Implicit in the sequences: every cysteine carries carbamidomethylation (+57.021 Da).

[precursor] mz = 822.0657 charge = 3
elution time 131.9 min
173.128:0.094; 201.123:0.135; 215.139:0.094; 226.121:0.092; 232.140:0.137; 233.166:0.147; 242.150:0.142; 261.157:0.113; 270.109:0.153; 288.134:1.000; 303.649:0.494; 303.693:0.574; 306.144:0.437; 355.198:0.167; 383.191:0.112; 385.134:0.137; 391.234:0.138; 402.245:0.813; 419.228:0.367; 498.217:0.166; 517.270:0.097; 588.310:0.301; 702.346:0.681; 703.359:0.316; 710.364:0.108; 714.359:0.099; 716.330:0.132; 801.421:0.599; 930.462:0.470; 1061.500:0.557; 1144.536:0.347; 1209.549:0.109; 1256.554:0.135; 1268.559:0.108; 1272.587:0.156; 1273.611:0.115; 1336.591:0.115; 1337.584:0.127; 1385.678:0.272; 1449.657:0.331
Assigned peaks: 232.140 [y2] | 402.245 [y4] | 517.270 [y5] | 588.310 [y6] | 702.346 [y7] | 801.421 [y8] | 930.462 [y9] | 1061.500 [y10] | 1336.591 [y12] | 306.144 [b3] | 419.228 [b4] | 1144.536 [y11-CH4SO] | 716.330 [y13-H2O^2+] | 288.134 [b3-H2O] | 1385.678 [b13-H2O] | 391.234 [a4] | 233.166 [int(FI-CO)] | 242.150 [int(IQ)] | 261.157 [int(FI)] | 270.109 [int(PDG)] | 383.191 [int(PDGI)] | 385.134 [int(DPDG)] | 1337.584 [y12 isotope]
Match: GTFIVDPDGIIQM(+15.99)MEVNADGIGR
Probability correct: 0.98
Modified residues: oxidation on M13 | Calculated mass: 2463.1774 Da | Mass error: -0.9 ppm | Protein match: Alkyl hydroperoxide reductase C (ahpC, O66265) | Protein's organism: Streptococcus mutans | Order taken from the database: G1-F3, V5-I11, Q12-M13, G20-I21, G22-R23

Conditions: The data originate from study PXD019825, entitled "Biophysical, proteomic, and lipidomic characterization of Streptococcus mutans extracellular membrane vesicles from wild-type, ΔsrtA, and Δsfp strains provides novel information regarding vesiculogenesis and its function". The biological source of the sample is Streptococcus mutans serotype C. Sample details: material: cytoplasmic membrane; medium: Terleckyj defined medium; genotype: wild type. Enzyme: trypsin. Acquired on Q Exactive HF.